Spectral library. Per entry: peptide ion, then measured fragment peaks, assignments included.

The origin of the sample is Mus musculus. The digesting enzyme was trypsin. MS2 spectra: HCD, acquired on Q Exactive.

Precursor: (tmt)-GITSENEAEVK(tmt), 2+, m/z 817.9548
110.072 252
136.076 53
147.077 336
176.160 72
186.153 78
188.160 90
230.171 999 whole tag
248.181 52
251.103 53
253.093 109
259.197 131 a1
260.161 49
287.192 581 b1
299.062 167
359.029 83
372.281 379 a2
376.276 656 y1
387.250 58
400.276 409 b2
451.773 125
457.298 57
473.329 73 a3
475.345 459 y2
483.315 53 b3-H2O
493.291 105
501.324 220 b3
525.944 89
531.620 268
531.955 248
532.288 58
535.835 50
549.832 75
552.953 228
553.287 97
588.357 122 b4
604.388 141 y3
606.853 203
615.367 106
638.855 74
656.885 92
670.883 295
675.425 217 y4
689.405 95 a5
702.883 90
717.399 187 b5
796.927 149
804.465 61 y5
808.947 57 p-H2O++
809.448 81 p-NH3++
831.444 184 b6
918.508 75 y6
932.489 91 a7
960.484 220 b7
1031.522 158 b8
1134.587 62 y8
1135.583 65 y8 M+1
1160.565 219 b9
1235.630 75 y9
1259.635 75 b10
1405.731 51
1460.758 48
1476.775 75
1477.780 199
1479.778 167
Match confidence: 0.99

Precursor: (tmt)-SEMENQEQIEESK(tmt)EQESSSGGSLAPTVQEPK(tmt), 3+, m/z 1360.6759
114.178 14
134.478 15
145.452 16
175.156 21
176.160 54
181.097 65 internal PT-H2O
186.153 14
188.159 32
199.108 15 internal PT
230.114 14
230.160 17
230.170 464 whole tag
271.521 14
280.165 19
284.406 15
289.207 30 a1
316.203 22
317.202 86 b1
376.275 166 y1
388.356 15
418.250 65 a2
426.237 17 internal PTVQ
446.244 148 b2
454.043 15
472.328 27
473.329 999 y2
549.288 15 a3
577.285 84 b3
584.360 88 y3-H2O
602.370 70 y3
624.331 20
678.333 26 a4
706.327 115 b4
713.405 33 y4-NH3
730.430 66 y4
743.441 27
820.370 92 b5
829.498 29 y5
940.514 17
945.057 16
948.428 74 b6
1027.599 214 y7
1075.513 22 b14++
1077.471 60 b7
1160.756 17
1181.559 17
1196.063 21
1205.539 21 b8
1247.647 25
1248.670 23
1335.117 19
1349.334 26
1355.004 21 p-NH3+++
1355.662 21
1426.137 22 b22-H2O++
1447.643 22 b10
1516.717 18
1527.703 29
1634.757 20
2610.606 19
2681.877 19
3100.030 20
3139.511 22
3953.095 26
Match confidence: 0.99